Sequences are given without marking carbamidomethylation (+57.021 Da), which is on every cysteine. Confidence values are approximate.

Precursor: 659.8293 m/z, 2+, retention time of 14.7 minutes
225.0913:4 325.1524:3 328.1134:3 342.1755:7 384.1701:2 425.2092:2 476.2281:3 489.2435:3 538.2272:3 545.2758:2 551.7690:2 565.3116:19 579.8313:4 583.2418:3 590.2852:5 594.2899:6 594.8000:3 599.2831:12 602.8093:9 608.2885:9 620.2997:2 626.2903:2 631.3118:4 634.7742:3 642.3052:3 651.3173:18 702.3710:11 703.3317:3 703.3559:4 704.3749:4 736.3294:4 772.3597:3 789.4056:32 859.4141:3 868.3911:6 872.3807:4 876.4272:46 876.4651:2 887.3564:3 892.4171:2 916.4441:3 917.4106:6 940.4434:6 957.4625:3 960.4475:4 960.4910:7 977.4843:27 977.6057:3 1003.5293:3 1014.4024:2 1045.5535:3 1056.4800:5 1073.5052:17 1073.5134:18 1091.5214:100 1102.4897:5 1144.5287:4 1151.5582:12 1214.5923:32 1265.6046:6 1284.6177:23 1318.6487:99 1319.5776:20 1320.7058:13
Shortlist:
#1 NLNTSSHNYLR (confidence 0.99)
Molecular formula: C55H87N19O19
Matched intensity: 64%
Bond coverage: 9 of 10
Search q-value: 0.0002
Stretches of unproven order: Y9-L10
Ions assigned:
- y9, 1091.5214
- parent, 1318.6487
- y7, 876.4272
- y6, 789.4056
- y8, 977.4843
- y4, 565.3116
- parent-NH3++, 651.3173
- y9-H2O, 1073.5134
- b6-H2O, 599.2831
- y5, 702.3710
- y10++, 602.8093
- b3, 342.1755
- b8, 868.3911
- y10-NH3++, 594.2899
- b10, 1144.5287
- b7-H2O, 736.3294
- y8-NH3, 960.4475
- b3-NH3, 325.1524
- y7-NH3, 859.4141
- y6-NH3, 772.3597
- y8++, 489.2435
- b4-H2O, 425.2092

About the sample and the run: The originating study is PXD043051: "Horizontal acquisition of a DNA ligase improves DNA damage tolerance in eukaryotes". The sample was sourced from Adineta vaga. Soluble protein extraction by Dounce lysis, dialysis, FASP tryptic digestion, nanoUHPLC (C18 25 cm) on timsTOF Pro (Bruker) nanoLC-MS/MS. Proteolytic enzyme: trypsin. Mass spectrometer: timsTOF Pro.